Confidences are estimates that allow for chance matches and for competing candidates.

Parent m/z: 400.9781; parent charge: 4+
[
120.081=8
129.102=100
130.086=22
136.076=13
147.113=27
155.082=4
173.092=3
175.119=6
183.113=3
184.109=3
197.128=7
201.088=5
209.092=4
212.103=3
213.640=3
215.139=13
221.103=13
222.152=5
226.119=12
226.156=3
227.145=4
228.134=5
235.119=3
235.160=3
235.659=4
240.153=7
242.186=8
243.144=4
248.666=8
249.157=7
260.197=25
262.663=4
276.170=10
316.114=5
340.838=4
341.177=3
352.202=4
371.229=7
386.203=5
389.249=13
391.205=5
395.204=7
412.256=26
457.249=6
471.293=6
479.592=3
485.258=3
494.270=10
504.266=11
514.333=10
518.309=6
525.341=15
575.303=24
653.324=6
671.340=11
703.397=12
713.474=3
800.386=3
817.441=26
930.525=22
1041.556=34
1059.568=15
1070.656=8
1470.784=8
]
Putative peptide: LKQTAELNKADELK, 0.99
Modified residues: none | Theoretical neutral mass: 1599.8832 Da | Order taken from the database: L1-K2, Q3-T4, D11-E12
Marked peaks:
[
120.081=8 <unknown>
129.102=100 <y1-H2O>
130.086=22 <y1-NH3>
136.076=13 <unknown>
147.113=27 <y1>
155.082=4 <unknown>
173.092=3 <unknown>
175.119=6 <unknown>
183.113=3 <unknown>
184.109=3 <unknown>
197.128=7 <unknown>
201.088=5 <unknown>
209.092=4 <unknown>
212.103=3 <unknown>
213.640=3 <unknown>
215.139=13 <unknown>
221.103=13 <unknown>
222.152=5 <unknown>
226.119=12 <unknown>
226.156=3 <unknown>
227.145=4 <b4-H2O++>
228.134=5 <unknown>
235.119=3 <unknown>
235.160=3 <unknown>
235.659=4 <unknown>
240.153=7 <unknown>
242.186=8 <b2>
243.144=4 <unknown>
248.666=8 <unknown>
249.157=7 <unknown>
260.197=25 <y2>
262.663=4 <b5-H2O++>
276.170=10 <unknown>
316.114=5 <internal ADE>
340.838=4 <unknown>
341.177=3 <unknown>
352.202=4 <y6++>
371.229=7 <y3-H2O>
386.203=5 <unknown>
389.249=13 <unknown>
391.205=5 <unknown>
395.204=7 <unknown>
412.256=26 <unknown>
457.249=6 <y8-NH3++>
471.293=6 <b4>
479.592=3 <unknown>
485.258=3 <unknown>
494.270=10 <unknown>
504.266=11 <y4>
514.333=10 <unknown>
518.309=6 <unknown>
525.341=15 <unknown>
575.303=24 <y5>
653.324=6 <unknown>
671.340=11 <unknown>
703.397=12 <y6>
713.474=3 <unknown>
800.386=3 <unknown>
817.441=26 <y7>
930.525=22 <y8>
1041.556=34 <y9-H2O>
1059.568=15 <y9>
1070.656=8 <unknown>
1470.784=8 <y13-NH3>
]

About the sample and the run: The origin of the sample is Nematostella vectensis. The proteins were cleaved with trypsin. MS used: Q Exactive. Multiply charged fragments may be listed at their singly charged m/z, since the data were charge-deconvoluted.